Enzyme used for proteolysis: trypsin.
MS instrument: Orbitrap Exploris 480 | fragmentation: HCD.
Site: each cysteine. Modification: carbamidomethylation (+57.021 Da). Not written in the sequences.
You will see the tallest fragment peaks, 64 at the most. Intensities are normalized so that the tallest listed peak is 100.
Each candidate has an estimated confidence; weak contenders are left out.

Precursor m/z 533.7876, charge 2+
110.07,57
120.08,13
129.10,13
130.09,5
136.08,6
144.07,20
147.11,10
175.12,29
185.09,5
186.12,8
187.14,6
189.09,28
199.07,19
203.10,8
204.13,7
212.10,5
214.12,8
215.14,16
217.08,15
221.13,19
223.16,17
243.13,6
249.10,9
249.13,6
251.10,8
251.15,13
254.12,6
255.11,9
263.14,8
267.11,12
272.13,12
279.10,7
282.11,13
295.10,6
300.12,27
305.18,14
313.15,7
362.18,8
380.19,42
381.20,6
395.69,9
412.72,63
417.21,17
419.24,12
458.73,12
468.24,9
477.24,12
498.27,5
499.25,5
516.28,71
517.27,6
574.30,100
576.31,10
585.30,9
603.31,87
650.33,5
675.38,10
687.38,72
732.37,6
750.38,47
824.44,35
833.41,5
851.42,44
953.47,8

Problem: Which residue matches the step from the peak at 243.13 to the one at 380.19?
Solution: With a residue mass of 137.06, histidine (H) matches the gap of 137.06.

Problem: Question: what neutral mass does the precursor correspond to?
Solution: The value is 1065.561 Da, the product of (m/z − 1.00728) and 2.

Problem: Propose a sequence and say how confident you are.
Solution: IEHIGNLDR
Chance of being right: 0.99

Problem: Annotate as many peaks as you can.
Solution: imm H (110.07), y1 (175.12), a2 (215.14), b2 (243.13), y2-H2O (272.13), b3-H2O (362.18), b3 (380.19), y7++ (412.72), y8-H2O++ (468.24), y8++ (477.24), y4 (517.27), y5 (574.30), y6 (687.38), y7 (824.44)

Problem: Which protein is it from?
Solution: Clathrin heavy chain (cltca, A0A286YAZ4), residues 1090 to 1098 (not unique: other genes encoding it, 2).

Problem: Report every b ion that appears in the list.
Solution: b2 and b3.